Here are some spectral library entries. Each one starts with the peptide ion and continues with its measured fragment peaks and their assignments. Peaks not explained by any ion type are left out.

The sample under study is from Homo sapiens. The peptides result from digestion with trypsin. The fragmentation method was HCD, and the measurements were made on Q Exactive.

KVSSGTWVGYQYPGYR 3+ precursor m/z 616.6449
127.087 (rel. int. 0.09) PG-CO internal
131.081 (rel. int. 0.08) GT-CO internal
136.076 (rel. int. 1.00) Imm-Y
155.082 (rel. int. 0.05) PG internal
158.092 (rel. int. 0.10) y(1)-NH3
159.077 (rel. int. 0.07) GT internal
159.092 (rel. int. 0.35) Imm-W
175.119 (rel. int. 0.41) y(1)
193.097 (rel. int. 0.19) GY-CO internal
221.092 (rel. int. 0.08) GY internal
221.128 (rel. int. 0.07) b(5)-H2O++
246.631 (rel. int. 0.07) y(4)++
292.129 (rel. int. 0.06) YQ internal
395.204 (rel. int. 0.07) y(3)
475.230 (rel. int. 0.07) y(4)-NH3
492.256 (rel. int. 0.35) y(4)
655.319 (rel. int. 0.23) y(5)
746.382 (rel. int. 0.11) b(7)
766.358 (rel. int. 0.05) y(6)-NH3
783.377 (rel. int. 0.12) y(6)
1003.463 (rel. int. 0.18) y(8)
ID confidence: high, 99%